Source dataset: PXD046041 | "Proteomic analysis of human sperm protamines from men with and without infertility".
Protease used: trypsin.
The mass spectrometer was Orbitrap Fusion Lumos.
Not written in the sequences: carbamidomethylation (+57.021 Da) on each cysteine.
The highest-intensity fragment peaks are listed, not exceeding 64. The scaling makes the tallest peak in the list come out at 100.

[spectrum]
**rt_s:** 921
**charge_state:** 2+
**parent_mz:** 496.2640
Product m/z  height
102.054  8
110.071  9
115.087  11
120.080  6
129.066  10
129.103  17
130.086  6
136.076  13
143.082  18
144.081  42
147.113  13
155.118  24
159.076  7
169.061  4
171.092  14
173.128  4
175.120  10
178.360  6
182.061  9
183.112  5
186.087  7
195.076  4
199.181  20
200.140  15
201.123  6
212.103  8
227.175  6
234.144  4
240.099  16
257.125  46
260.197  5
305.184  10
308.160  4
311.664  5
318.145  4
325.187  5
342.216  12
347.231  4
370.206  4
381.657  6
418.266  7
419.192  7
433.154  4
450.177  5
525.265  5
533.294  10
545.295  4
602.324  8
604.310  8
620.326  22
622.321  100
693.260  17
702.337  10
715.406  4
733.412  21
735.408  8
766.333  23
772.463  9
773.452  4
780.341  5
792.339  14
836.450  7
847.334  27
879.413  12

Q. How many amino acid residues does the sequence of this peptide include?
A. 10 residues long.

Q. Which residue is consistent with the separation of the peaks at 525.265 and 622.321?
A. Observed difference: 97.056. Matching residue: proline (P). Residue mass: 97.053.

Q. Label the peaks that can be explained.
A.
a2: 115.087
y1-H2O: 129.103
y1-NH3: 130.086
Imm-Y: 136.076
b2: 143.082
y1: 147.113
b3-NH3: 240.099
b3: 257.125
y3: 305.184
y6 2+: 311.664
PGY internal: 318.145
NIP internal: 325.187
a4: 342.216
b4: 370.206
PGYT internal: 419.192
y5: 525.265
y6-H2O: 604.310
y6: 622.321
y7: 735.408

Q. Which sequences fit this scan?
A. {"AANIPGYTGK": 0.99}

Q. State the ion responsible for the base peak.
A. The ion y6 gives the peak at m/z 622.321; it corresponds to the last 6 residues (PGYTGK), charge 1+.

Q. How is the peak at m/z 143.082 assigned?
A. m/z 143.082 is assigned as b2, that is, the first 2 residues (AA), charge 1+.

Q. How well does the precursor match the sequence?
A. The error is 0.0 ppm, given a calculated m/z of 496.2640.